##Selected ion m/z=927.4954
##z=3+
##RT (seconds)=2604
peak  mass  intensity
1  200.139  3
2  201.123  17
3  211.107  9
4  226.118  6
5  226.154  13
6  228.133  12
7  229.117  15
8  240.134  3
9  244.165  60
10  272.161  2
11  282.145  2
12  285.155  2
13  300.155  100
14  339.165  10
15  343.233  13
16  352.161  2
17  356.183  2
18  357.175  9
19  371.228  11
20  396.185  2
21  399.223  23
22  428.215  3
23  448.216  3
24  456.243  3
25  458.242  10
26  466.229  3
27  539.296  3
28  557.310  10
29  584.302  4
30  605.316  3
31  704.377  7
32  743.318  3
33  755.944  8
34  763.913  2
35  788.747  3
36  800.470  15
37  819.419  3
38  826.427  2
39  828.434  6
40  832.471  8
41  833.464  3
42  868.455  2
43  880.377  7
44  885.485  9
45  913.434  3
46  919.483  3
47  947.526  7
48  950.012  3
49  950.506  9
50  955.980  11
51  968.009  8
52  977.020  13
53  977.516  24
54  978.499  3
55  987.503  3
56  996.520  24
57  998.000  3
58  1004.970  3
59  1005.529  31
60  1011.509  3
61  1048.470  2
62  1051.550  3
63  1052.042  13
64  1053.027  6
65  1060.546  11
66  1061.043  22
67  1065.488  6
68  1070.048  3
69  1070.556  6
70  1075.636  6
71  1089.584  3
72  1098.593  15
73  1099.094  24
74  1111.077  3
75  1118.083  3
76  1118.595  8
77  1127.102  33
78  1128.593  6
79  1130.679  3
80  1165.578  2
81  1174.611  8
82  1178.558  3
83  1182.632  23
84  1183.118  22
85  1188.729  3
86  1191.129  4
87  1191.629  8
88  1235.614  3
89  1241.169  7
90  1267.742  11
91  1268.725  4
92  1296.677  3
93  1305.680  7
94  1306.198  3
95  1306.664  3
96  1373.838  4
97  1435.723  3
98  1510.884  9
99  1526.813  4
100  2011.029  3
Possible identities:
1) AVEVQ[+0.9840]GPSLESGDHGKIKFPTMKVPK	0.70
2) AVEVQGPSLESGDHGKIKFPTMKVPK via the M+1 peak	0.30
Either deamidation, or the instrument picked a heavier isotope.
Measured neutral mass: 2779.464 Da
Interpreted peaks, assuming the first: {"internal SL": 201.123, "internal VE-18": 211.107, "y2-18": 226.154, "internal VE": 229.117, "y2": 244.165, "a3": 272.161, "b3-18": 282.145, "b3": 300.155, "y3": 343.233, "a4": 371.228, "b4": 399.223, "internal PTMK": 458.242, "internal PTMKV": 557.310, "y13^2": 755.944, "y7": 800.470, "y15-17^2": 833.464, "y16^2": 885.485, "y8": 947.526, "y17^2": 950.012, "b10": 1011.509, "y9": 1075.636, "y20-18^2": 1089.584, "y20^2": 1098.593, "y20^2 iso1": 1099.094, "y21-18^2": 1118.083, "y21-17^2": 1118.595, "y21^2": 1127.102, "y22-18^2": 1182.632, "y22-17^2": 1183.118, "y10": 1188.729, "y22^2": 1191.629, "y23^2": 1241.169, "y24-18^2": 1296.677, "y24^2": 1305.680, "y12": 1373.838, "y13": 1510.884}

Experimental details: The analysed material came from Homo sapiens. Digestion: trypsin. The fragments were produced by HCD.